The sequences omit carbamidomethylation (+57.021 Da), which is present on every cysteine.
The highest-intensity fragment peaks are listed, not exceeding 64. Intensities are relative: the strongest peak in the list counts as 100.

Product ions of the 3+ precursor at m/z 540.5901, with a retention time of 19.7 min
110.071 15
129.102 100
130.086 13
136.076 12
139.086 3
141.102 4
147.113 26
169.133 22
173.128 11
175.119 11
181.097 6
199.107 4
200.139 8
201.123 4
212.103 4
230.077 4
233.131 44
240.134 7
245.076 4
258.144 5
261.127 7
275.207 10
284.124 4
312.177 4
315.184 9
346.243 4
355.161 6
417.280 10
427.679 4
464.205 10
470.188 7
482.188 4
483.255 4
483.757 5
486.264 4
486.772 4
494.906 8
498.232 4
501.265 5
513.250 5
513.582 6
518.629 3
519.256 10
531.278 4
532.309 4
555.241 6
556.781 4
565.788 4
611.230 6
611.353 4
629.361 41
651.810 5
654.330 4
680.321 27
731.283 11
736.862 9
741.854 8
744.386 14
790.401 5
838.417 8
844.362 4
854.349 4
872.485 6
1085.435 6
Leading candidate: M(ox)LGGDEEKDPDAAKK (confidence 0.99)
Molecular formula: C66H110N18O27S
Monoisotopic mass: 1618.7509 Da
Intensity explained: 61%
Cleavages seen: 13 of 14
Source protein: Complexin-1 (CPLX1, O14810)
Protein's organism: Homo sapiens
Residues whose order the peaks leave open: G4-D5
Fragment assignments: 129.102: y1-H2O | 130.086: y1-NH3 | 147.113: y1 | 230.077: internal-GGD | 233.131: a2 | 258.144: y5-NH3++ | 261.127: b2 | 275.207: y2 | 284.124: internal-PDA | 315.184: y6++ | 346.243: y3 | 355.161: internal-PDAA | 417.280: y4 | 483.255: internal-PDAAK | 501.265: y9++ | 519.256: prec-CH4SO+++ | 532.309: y5 | 555.241: b6-CH4SO | 556.781: y10-H2O++ | 565.788: y10++ | 611.353: y6-H2O | 629.361: y6 | 651.810: y12++ | 680.321: y13++ | 736.862: y14++ | 744.386: y7 | 872.485: y8

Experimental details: This one is from Homo sapiens. Sample details: clinical group: histologically normal; time: adult; material: frontal cortex; extract: basic reversed-phase peptide fractionation; method: basic reversed-phase fractionation, LTQ Orbitrap Elite; fraction: 07. The protease used was trypsin. Fragmentation = HCD.